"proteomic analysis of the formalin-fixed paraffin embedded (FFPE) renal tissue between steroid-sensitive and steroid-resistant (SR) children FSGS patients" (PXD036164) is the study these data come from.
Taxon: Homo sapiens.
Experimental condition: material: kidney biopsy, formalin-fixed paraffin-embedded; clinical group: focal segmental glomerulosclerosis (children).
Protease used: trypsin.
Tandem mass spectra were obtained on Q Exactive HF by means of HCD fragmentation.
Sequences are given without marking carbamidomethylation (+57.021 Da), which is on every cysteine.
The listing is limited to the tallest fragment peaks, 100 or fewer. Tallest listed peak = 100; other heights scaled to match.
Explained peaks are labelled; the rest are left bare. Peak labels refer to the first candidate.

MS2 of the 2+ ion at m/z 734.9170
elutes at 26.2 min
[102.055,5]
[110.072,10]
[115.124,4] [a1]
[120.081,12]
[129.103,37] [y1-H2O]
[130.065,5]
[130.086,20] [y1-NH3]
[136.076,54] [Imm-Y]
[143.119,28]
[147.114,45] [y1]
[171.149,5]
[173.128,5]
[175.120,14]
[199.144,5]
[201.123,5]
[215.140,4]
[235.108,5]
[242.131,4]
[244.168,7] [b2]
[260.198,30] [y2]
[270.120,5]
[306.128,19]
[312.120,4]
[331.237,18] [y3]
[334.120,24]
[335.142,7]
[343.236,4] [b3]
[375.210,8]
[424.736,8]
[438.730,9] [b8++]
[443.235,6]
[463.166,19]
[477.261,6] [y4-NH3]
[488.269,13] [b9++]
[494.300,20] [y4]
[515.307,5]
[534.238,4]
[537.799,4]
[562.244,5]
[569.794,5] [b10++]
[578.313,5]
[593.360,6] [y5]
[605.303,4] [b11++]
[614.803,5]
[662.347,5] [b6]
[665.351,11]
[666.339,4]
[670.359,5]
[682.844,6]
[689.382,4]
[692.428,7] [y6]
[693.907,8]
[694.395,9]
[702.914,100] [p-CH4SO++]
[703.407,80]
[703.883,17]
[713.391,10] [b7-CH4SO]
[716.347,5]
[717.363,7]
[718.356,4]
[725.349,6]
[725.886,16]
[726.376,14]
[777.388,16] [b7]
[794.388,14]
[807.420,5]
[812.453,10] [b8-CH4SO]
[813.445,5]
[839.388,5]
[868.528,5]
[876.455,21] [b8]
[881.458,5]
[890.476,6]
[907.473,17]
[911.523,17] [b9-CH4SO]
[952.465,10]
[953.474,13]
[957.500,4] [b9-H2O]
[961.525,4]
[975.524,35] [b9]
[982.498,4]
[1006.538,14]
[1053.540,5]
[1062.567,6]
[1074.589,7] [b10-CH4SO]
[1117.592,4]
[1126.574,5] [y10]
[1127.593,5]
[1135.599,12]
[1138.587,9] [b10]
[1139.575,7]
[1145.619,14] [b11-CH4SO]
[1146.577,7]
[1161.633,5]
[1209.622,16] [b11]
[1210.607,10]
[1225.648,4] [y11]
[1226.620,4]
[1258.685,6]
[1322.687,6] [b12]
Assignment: K[Methyl]TVTAM[Oxidation]DVVYALK 0.90
Modifications: methylation on K1 and oxidation on M6
Theoretical neutral mass: 1467.8007 Da
Mass error: +12.8 ppm
Bond coverage: 9 of 12
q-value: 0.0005
Protein: Histone H4 (H4C1, P62805)
Protein positions: 80-92
Taxon: Homo sapiens
Precursor neutral mass: 1467.819 Da